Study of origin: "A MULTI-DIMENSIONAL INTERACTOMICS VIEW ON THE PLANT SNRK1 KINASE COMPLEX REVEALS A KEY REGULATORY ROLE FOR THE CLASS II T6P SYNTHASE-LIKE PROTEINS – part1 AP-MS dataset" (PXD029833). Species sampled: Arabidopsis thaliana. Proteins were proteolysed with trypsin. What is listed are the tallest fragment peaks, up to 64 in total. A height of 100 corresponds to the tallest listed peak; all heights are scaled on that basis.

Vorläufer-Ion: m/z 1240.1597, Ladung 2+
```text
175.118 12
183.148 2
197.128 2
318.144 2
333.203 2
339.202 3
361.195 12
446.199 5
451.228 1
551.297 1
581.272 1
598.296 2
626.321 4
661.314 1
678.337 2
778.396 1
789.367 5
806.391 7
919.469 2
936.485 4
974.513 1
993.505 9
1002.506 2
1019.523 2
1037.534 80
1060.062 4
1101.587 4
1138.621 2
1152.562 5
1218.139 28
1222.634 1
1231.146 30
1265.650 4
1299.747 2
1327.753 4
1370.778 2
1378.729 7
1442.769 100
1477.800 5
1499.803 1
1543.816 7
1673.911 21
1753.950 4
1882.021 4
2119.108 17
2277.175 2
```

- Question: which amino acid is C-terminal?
  R (arginine).

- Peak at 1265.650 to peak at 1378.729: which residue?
  The gap amounts to 113.079; the matching residue is leucine or isoleucine (L/I) at residue mass 113.084.

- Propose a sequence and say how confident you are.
  FGRPGYQPVVLIDTPLQFFER
Match confidence: confident

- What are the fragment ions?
  1442.769 (b(13)) | 1037.534 (y(8)) | 1231.146 (parent-H2O++) | 1673.911 (y(14)) | 2119.108 (y(18)) | 361.195 (b(3)) | 175.118 (y(1)) | 806.391 (b(7)) | 1543.816 (b(14)) | 1378.729 (y(11)) | 1152.562 (y(9)) | 1477.800 (y(12)) | 446.199 (internal PGYQ) | 789.367 (b(7)-NH3) | 936.485 (y(7)) | 1327.753 (b(12)) | 1265.650 (y(10)) | 1882.021 (b(17)) | 1101.587 (b(10)) | 1753.950 (b(16)) | 1060.062 (y(18)++) | 339.202 (internal PLQ) | 919.469 (y(7)-NH3) | 197.128 (internal PV) | 1019.523 (y(8)-H2O) | 1002.506 (b(9)) | 598.296 (y(4)) | 678.337 (b(6)) | 333.203 (a(3)) | 318.144 (internal PGY) | 1299.747 (a(12)) | 778.396 (a(7)) | 551.297 (b(10)++) | 451.228 (y(3)) | 974.513 (y(16)-NH3++) | 661.314 (b(6)-NH3) | 581.272 (y(4)-NH3)

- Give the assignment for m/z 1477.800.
  The peak at m/z 1477.800 is the ion y(12), which here means the last 12 residues (VLIDTPLQFFER), charge 1+.

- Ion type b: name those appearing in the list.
  b3, b6, b7, b9, b10, b12, b13, b14, b16 and b17.

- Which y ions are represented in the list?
  y1, y3, y4, y7, y8, y9, y10, y11, y12, y14 and y18.

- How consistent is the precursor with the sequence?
  The computed m/z is 1240.1603; the error is therefore -0.5 ppm.